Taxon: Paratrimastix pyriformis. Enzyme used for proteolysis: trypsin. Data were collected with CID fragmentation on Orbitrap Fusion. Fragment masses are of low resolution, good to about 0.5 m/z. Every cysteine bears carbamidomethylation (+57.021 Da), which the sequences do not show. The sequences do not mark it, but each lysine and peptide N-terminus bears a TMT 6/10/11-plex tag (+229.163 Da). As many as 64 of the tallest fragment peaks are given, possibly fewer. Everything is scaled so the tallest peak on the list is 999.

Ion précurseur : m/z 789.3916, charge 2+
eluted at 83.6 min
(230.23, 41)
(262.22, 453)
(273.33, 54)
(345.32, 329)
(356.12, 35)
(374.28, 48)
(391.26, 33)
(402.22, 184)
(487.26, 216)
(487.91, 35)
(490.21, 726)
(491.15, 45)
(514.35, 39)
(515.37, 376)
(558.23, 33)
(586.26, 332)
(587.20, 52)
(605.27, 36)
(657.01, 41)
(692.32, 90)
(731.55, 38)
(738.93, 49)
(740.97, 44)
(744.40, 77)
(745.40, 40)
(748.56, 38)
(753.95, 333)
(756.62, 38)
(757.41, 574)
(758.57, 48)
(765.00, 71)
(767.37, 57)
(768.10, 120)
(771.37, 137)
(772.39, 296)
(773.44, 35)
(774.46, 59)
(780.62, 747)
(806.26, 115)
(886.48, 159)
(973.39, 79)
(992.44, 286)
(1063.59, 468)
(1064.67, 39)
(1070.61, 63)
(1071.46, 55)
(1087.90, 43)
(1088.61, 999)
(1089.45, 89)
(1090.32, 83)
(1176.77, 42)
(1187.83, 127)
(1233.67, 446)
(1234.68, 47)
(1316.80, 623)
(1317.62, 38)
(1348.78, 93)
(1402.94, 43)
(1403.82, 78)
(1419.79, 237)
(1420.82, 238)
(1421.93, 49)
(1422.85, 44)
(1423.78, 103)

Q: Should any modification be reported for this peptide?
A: None.

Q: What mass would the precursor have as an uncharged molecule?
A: 1576.769 Da, obtained as 2 × (m/z − 1.00728).

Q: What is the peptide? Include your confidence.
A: DGIAWNSDVESR (prob. 99%)

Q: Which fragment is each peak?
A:
m/z 262.22: y2
m/z 391.26: y3
m/z 490.21: y4
m/z 605.27: y5
m/z 692.32: y6
m/z 806.26: y7
m/z 992.44: y8
m/z 1063.59: y9
m/z 1176.77: y10
m/z 1233.67: y11
m/z 345.32: b1
m/z 402.22: b2
m/z 515.37: b3
m/z 586.26: b4
m/z 772.39: b5
m/z 886.48: b6
m/z 973.39: b7
m/z 1088.61: b8
m/z 1187.83: b9
m/z 1316.80: b10
m/z 1403.82: b11
m/z 1070.61: b8-H2O
m/z 487.26: a3
m/z 744.40: a5
m/z 780.62: prec-H2O 2+
m/z 491.15: y4 isotope
m/z 587.20: b4 isotope
m/z 773.44: b5 isotope
m/z 1064.67: y9 isotope
m/z 1089.45: b8 isotope
m/z 1234.68: y11 isotope
m/z 1317.62: b10 isotope

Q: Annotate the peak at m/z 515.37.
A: Peak at m/z 515.37, assigned b3: the first 3 residues (DGI), charge 1+.

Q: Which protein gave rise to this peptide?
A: ALA-interacting subunit 1 (PAPYR_4761, A0ABQ8UKA3), residues 181 to 192.

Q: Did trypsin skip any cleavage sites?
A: Zero missed sites.